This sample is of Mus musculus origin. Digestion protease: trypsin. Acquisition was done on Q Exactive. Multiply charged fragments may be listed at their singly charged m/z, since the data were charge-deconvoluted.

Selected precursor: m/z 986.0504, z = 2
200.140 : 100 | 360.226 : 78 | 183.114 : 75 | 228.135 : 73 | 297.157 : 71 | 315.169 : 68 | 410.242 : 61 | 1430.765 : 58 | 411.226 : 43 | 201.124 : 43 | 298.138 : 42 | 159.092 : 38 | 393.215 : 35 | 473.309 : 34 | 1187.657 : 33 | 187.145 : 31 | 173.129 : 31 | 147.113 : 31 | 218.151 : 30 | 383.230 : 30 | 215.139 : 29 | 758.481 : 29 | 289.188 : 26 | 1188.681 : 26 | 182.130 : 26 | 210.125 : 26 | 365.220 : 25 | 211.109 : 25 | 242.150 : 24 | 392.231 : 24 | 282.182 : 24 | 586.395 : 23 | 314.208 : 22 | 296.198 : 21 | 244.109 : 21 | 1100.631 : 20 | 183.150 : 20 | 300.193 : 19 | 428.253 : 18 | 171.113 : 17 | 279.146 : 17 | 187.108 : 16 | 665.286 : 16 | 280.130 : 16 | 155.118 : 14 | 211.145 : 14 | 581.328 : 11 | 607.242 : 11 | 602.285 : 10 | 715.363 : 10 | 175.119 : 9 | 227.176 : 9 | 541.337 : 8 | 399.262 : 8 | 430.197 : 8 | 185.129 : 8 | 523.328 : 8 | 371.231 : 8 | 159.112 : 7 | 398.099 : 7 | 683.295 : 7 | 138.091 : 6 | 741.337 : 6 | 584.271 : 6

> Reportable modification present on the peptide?
No, there is none to report.

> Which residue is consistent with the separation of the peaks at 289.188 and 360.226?
Measured gap 71.038 versus residue mass 71.037: a match to alanine (A).

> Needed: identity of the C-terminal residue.
Lysine (K).

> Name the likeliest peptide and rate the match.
{"QVSLLGWSDGGITALIAAAK": "high, 99%"}

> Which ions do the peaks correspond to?
147.113 y1 | 159.092 immonium W | 159.112 internal VS-CO | 171.113 internal LG | 185.129 internal AL | 187.108 internal VS | 187.145 internal IT-CO | 200.140 a2 | 201.124 y2-NH3 | 210.125 b2-H2O | 211.109 b2-NH3 | 215.139 internal IT | 218.151 y2 | 227.176 internal LL | 228.135 b2 | 244.109 internal GW | 282.182 internal VSL-H2O | 289.188 y3 | 296.198 internal SLL-H2O | 297.157 b3-H2O | 298.138 b3-NH3 | 300.193 internal VSL | 314.208 internal SLL | 315.169 b3 | 360.226 y4 | 371.231 internal SLLG | 399.262 internal ITAL | 410.242 b4-H2O | 411.226 b4-NH3 | 428.253 b4 | 473.309 y5 | 523.328 b5-H2O | 541.337 b5 | 581.328 b6-NH3 | 586.395 y6 | 758.481 y8 | 1100.631 y12 | 1187.657 y13 | 1430.765 y15

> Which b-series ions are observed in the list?
b2, b3, b4 and b5.

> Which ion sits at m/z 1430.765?
The signal at m/z 1430.765 corresponds to y15, namely the last 15 residues (GWSDGGITALIAAAK), charge 1+.